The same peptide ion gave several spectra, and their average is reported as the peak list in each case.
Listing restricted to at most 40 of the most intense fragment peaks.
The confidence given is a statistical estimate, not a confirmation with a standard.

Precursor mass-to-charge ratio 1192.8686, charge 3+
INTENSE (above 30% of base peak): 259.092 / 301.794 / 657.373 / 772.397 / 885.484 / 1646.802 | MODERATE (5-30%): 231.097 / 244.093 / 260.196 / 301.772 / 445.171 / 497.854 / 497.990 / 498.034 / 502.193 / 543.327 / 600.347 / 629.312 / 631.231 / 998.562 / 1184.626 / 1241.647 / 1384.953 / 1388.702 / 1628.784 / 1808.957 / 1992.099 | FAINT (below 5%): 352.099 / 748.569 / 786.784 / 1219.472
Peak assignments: {"y2 +LK": 260.196, "y4 +PW": 543.327, "y5 +G": 600.347, "y6 +G": 657.373, "y7 +D": 772.397, "y8 +I": 885.484, "y9 +L": 998.562, "y11 +GE": 1184.626, "y12 +G": 1241.647, "y15 +EEF": 1646.802, "b10": 1219.472, "y15-H2O": 1628.784, "b12-H2O 2+": 786.784, "EE-CO internal": 231.097, "GGE internal": 244.093, "EE internal": 259.092}
Call: FT[+79.9663]EGAFKDWGY[+79.9663]QLAREEFGGELIDGGPWLK, very likely, 90%
PTMs: phosphorylation on T2 and phosphorylation on Y11 | Formula: C160H228N38O52P2 | Calculated mass: 3575.5840 Da | Intensity explained: 68% | Backbone bonds with an ion: 11 of 29 | Taxon: Escherichia coli

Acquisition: The sample was sourced from Escherichia coli. Peptides were fragmented with HCD.